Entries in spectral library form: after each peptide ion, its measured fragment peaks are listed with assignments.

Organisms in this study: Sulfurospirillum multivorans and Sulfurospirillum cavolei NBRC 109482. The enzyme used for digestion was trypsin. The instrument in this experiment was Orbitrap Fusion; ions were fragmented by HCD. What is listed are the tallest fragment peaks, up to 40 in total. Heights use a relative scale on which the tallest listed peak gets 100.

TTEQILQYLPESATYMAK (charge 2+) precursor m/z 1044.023
129.102 [5] <y1-H2O+>;
173.454 [9];
185.092 [6] <b2-H2O+>;
203.103 [8] <b2+>;
218.150 [6] <y2+>;
240.098 [8] <internal EQ-H2O>;
242.150 [9] <internal QI>;
258.108 [15] <internal EQ>;
314.135 [12] <b3-H2O+>;
332.145 [5] <b3+>;
349.172 [8];
349.190 [6] <y3+>;
355.234 [6] <internal QIL>;
359.156 [10] <internal TEQ>;
371.192 [5] <internal EQI>;
405.213 [5] <internal LQY>;
442.193 [9] <b4-H2O+>;
460.204 [35] <b4+>;
512.254 [9] <y4+>;
537.267 [5];
545.293 [6] <a5+>;
555.278 [11] <b5-H2O+>;
573.288 [27] <b5+>;
613.301 [9] <y5+>;
649.283 [5] <internal PESATY>;
668.362 [6] <b6-H2O+>;
684.341 [5] <y6+>;
686.373 [8] <b6+>;
771.371 [10] <y7+>;
814.432 [5] <b7+>;
959.484 [5] <b8-H2O+>;
977.495 [10] <b8+>;
997.467 [100] <y9+>;
1035.088 [5];
1110.551 [33] <y10+>;
1273.614 [33] <y11+>;
1384.648 [10] <y12-NH3+>;
1401.673 [16] <y12+>;
1514.757 [21] <y13+>;
1627.838 [5] <y14+>
Confidence: almost certain

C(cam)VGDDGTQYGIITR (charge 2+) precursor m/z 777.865
129.102 [2];
133.043 [7] <a1+>;
141.102 [5];
143.958 [2];
161.038 [2];
169.097 [7];
175.119 [7] <y1+>;
187.090 [3];
200.139 [2];
214.101 [2];
215.085 [9];
232.112 [100] <a2+>;
243.080 [2];
260.106 [25] <b2+>;
276.167 [11] <y2+>;
317.128 [7] <b3+>;
332.197 [3];
347.229 [2];
389.251 [18] <y3+>;
431.266 [4];
432.155 [5] <b4+>;
502.335 [3] <y4+>;
529.172 [2] <b5-H2O+>;
547.183 [4] <b5+>;
559.357 [21] <y5+>;
687.241 [2] <b7-H2O+>;
722.421 [19] <y6+>;
768.861 [4] <precursor-H2O++>;
833.453 [3] <y7-NH3+>;
850.480 [15] <y7+>;
951.528 [7] <y8+>;
1000.024 [2];
1008.548 [28] <y9+>;
1123.576 [19] <y10+>;
1125.525 [2];
1126.528 [2];
1238.604 [9] <y11+>;
1277.614 [6] <y12-H2O+>;
1295.624 [70] <y12+>;
1394.694 [2] <y13+>
Confidence: almost certain

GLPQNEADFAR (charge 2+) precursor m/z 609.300
129.102 [54];
130.050 [6];
130.086 [10];
136.076 [9];
143.118 [16] <a2+>;
147.077 [14];
147.113 [15];
157.097 [8];
175.119 [11] <y1+>;
185.165 [48];
187.108 [19];
198.124 [8] <internal PQ-CO>;
213.160 [19];
226.119 [36] <internal PQ>;
256.166 [12];
393.225 [19] <y3+>;
466.715 [8] <y8-H2O++>;
508.252 [8] <y4+>;
515.734 [28] <y9-NH3++>;
524.247 [100] <y9++>;
546.289 [7];
579.289 [17] <y5+>;
626.351 [6];
702.379 [10];
703.382 [12];
708.332 [13] <y6+>;
719.377 [7];
822.375 [66] <y7+>;
847.417 [10];
848.420 [17];
874.428 [11];
875.431 [18];
933.407 [10] <y8-NH3+>;
950.434 [22] <y8+>;
957.502 [6];
961.504 [13];
986.463 [7];
1003.471 [17];
1004.473 [49];
1047.487 [23] <y9+>
Confidence: almost certain

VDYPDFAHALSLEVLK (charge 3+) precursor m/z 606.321
110.071 [7] <H immonium>;
120.081 [13] <F immonium>;
129.102 [14] <y1-H2O+>;
130.086 [9] <y1-NH3+>;
136.076 [100] <Y immonium>;
147.113 [22] <y1+>;
169.097 [16];
185.165 [6] <internal VL-CO>;
187.108 [27] <a2+>;
213.087 [12] <internal PD>;
213.160 [6] <internal VL>;
215.103 [39] <b2+>;
251.103 [11];
260.197 [20] <y2+>;
359.265 [9] <y3+>;
360.155 [11] <b3-H2O+>;
431.193 [7] <internal PDFA>;
480.601 [9] <y13+++>;
488.308 [5] <y4+>;
505.306 [11] <y9++>;
540.257 [5];
541.271 [8];
568.252 [8] <internal PDFAH>;
579.836 [7];
614.359 [13] <y11++>;
639.289 [9] <internal PDFAHA>;
671.873 [12] <y12++>;
688.425 [11] <y6+>;
720.399 [81] <y13++>;
752.374 [5];
801.509 [14] <y7+>;
801.931 [29] <y14++>;
859.445 [12] <y15++>;
859.946 [14] <y15++ iso1>;
872.546 [22] <y8+>;
1009.605 [20] <y9+>;
1080.642 [9] <y10+>;
1081.533 [11];
1158.665 [7];
1180.600 [8]
Confidence: almost certain

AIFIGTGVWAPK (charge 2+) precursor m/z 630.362
110.071 [5];
120.081 [47] <F immonium>;
129.102 [17] <y1-H2O+>;
130.065 [8];
130.086 [6] <y1-NH3+>;
136.076 [45];
147.113 [14] <y1+>;
157.134 [57] <a2+>;
173.129 [6];
173.452 [6];
185.129 [53] <b2+>;
185.165 [7];
199.181 [6];
213.160 [7];
215.139 [7];
226.155 [6] <y2-H2O+>;
233.165 [48] <internal IF-CO>;
244.166 [35] <y2+>;
261.160 [12] <internal IF>;
287.176 [12];
315.203 [15] <y3+>;
332.197 [43] <b3+>;
338.150 [8];
349.118 [11];
366.145 [12];
501.283 [13] <y4+>;
539.783 [8];
544.289 [6];
554.273 [10];
565.336 [6];
572.284 [12];
657.373 [12] <y6+>;
685.401 [5];
758.421 [13] <y7+>;
781.410 [18];
797.433 [9] <y8-H2O+>;
815.442 [100] <y8+>;
894.495 [28];
928.526 [32] <y9+>;
1075.595 [28] <y10+>
Confidence: almost certain